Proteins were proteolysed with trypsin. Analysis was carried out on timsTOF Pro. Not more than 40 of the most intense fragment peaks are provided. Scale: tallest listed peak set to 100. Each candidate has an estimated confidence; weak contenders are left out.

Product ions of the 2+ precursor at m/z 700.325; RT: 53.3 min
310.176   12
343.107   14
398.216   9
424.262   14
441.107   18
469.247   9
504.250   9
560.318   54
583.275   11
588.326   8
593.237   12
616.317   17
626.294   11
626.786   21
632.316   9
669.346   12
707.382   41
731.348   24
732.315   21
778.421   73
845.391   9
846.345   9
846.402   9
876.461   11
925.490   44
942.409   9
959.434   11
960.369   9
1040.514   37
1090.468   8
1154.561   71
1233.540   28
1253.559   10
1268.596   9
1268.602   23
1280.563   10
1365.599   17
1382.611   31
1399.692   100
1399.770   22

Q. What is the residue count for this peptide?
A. Peptide length = 11 residues.

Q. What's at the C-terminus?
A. K (lysine).

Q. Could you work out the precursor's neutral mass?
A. Take the m/z, subtract 1.00728, multiply what remains by 2, and you get 1398.635 Da.

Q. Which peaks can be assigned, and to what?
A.
310.176	y2
560.318	y4
707.382	y5
778.421	y6
925.490	y7
1040.514	y8
1154.561	y9
1268.602	y10
1090.468	b9
626.294	y10-NH3 2+
343.107	b3-NH3
960.369	b8-NH3
398.216	internal FHL

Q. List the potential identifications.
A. MNNDFAFHLYK
Posterior probability: 0.99